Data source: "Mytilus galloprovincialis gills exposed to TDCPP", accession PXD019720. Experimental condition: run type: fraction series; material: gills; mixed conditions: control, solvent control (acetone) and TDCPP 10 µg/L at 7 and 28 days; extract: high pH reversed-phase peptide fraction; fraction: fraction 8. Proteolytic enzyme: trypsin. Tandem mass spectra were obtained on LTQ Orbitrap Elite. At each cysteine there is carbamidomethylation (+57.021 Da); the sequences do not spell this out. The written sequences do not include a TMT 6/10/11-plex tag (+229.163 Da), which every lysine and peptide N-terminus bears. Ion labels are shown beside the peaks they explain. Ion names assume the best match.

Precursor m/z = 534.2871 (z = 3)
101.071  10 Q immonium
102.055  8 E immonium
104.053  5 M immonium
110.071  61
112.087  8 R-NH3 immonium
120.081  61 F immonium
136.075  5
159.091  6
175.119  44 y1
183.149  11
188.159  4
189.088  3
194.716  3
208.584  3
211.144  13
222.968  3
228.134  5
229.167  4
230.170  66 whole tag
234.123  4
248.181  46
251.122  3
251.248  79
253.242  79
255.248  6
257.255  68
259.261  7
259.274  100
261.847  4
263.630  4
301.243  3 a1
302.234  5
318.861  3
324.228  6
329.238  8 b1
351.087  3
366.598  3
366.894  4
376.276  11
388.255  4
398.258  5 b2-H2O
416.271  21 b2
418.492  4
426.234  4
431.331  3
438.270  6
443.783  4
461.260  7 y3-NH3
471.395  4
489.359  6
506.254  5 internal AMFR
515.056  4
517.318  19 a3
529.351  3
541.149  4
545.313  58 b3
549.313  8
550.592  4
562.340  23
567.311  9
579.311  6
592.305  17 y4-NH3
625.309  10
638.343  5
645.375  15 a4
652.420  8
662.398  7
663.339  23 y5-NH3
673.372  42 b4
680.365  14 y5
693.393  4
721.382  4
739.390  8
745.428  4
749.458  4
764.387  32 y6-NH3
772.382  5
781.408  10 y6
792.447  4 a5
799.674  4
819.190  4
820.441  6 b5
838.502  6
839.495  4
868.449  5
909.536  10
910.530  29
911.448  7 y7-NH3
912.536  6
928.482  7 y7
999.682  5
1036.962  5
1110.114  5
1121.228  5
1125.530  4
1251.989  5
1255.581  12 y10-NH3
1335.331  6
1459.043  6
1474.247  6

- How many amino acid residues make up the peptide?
  The peptide has 11 residues.

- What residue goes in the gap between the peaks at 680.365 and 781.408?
  The spacing comes out at 101.043. That corresponds to threonine (T), residue mass 101.048.

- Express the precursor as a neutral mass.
  Taking the proton mass 1.00728 off the m/z and then multiplying by 3 gives 1599.839 Da.

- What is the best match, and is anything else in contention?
  VSEQFTAMFRR (very strong)